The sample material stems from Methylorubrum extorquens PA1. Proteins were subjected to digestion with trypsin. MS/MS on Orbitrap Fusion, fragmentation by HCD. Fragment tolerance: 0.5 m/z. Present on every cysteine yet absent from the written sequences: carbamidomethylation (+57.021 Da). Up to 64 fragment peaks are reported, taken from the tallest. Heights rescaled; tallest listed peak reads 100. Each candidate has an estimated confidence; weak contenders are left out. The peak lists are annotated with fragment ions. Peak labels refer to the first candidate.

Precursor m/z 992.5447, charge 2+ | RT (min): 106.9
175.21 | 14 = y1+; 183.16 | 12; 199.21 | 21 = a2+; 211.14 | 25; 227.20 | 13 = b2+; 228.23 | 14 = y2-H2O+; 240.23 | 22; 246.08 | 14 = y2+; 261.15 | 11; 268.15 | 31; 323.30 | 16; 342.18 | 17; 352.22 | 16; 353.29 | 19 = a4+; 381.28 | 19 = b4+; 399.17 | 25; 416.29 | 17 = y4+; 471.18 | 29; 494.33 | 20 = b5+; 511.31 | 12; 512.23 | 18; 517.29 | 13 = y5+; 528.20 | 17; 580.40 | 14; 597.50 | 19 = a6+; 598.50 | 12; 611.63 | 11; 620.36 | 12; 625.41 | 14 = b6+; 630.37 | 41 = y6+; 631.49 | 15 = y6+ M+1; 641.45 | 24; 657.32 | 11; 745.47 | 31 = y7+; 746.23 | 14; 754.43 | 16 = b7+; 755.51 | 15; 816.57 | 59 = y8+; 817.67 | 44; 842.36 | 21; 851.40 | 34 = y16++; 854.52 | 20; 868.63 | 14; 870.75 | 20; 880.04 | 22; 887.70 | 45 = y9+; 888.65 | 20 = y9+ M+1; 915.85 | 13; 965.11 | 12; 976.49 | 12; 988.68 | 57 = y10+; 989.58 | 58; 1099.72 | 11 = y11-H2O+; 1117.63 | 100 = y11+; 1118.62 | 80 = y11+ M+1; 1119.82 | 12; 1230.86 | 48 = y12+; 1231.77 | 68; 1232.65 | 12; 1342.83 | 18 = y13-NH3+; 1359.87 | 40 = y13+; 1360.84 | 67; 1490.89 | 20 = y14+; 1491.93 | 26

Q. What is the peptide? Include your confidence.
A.
1. LLGPLMEIETAADLTGLAR - almost certain

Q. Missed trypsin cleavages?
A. No missed cleavages.

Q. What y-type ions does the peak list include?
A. y1, y2, y4, y5, y6, y7, y8, y9, y10, y11, y12, y13, y14 and y16.